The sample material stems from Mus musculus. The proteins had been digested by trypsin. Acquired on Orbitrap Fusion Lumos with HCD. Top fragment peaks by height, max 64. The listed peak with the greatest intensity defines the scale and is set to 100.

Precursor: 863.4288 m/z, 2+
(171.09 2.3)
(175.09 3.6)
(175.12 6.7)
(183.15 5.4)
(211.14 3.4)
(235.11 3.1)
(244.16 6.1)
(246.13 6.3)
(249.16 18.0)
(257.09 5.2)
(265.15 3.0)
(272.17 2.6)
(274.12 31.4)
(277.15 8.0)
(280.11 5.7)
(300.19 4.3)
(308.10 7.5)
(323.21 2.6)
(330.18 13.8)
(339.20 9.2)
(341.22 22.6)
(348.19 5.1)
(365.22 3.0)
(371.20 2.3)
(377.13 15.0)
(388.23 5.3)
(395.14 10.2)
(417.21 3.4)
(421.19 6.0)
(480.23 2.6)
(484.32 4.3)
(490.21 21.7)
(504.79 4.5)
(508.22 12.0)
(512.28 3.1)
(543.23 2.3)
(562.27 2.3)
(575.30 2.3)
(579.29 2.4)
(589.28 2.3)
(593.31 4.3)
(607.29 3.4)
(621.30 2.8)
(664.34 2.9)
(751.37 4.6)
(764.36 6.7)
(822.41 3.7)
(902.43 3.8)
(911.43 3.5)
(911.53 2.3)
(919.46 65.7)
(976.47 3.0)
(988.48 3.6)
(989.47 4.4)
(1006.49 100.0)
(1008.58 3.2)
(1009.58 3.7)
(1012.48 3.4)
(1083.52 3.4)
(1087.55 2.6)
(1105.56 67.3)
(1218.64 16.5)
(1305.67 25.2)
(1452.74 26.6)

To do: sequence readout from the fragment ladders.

The precursor at m/z 863.4288 with charge 2+ has a neutral mass of 1724.843 Da.

y-ion ladder, read starting at the C-terminus, from H2O plus a proton (19.018):
y1 175.12: +156.10 = R
y3 388.23: +213.11 = a gap that could be G + R, or N + V
y5 664.34: +276.11 = a gap that could be E + F
y6 751.37: +87.03 = S
y7 822.41: +71.04 = A
y8 919.46: +97.05 = P
y9 1006.49: +87.03 = S
y10 1105.56: +99.07 = V
y11 1218.64: +113.08 = L/I
y12 1305.67: +87.03 = S
y13 1452.74: +147.07 = F
The last y ion falls 273.11 short of MH+, which corresponds to a gap that could be C(+57.02) + L/I, or S + W

Reading the b ions from the N-terminus, with a proton (1.007) as the start:
b2 274.12: +273.11 = a gap that could be C(+57.02) + L/I, or S + W
b3 421.19: +147.07 = F
b4 508.22: +87.03 = S
b5 621.30: +113.08 = L/I

Combined: <gap 273.11>FSLVSPAS<gap 276.11><gap 213.11>R. These steps give only the mass of each gap. I and L are not distinguished.

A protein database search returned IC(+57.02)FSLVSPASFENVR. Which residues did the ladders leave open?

273.11 Da is IC(+57.02), whose residues add up to 273.115.
276.11 Da is FE, whose residues add up to 276.111.
213.11 Da is NV, whose residues add up to 213.111.
The peptide's calculated mass is 1724.856 Da.

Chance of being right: 0.99
Annotated peaks: y1 at 175.12, y3 at 388.23, y5 at 664.34, y6 at 751.37, y7 at 822.41, y8 at 919.46, y9 at 1006.49, y10 at 1105.56, y11 at 1218.64, y12 at 1305.67, y13 at 1452.74, b2 at 274.12, b3 at 421.19, b4 at 508.22, b5 at 621.30, y3-NH3 at 371.20, y8-NH3 at 902.43, y9-H2O at 988.48, y9-NH3 at 989.47, y10-H2O at 1087.55, b4-H2O at 490.21, a2 at 246.13, a4 at 480.23, a5 at 593.31, FS internal at 235.11, C(+57.02)F-CO internal at 280.11, SLV internal at 300.19, C(+57.02)F internal at 308.10, FSL-H2O internal at 330.18, FSL internal at 348.19, C(+57.02)FS-H2O internal at 377.13, C(+57.02)FS internal at 395.14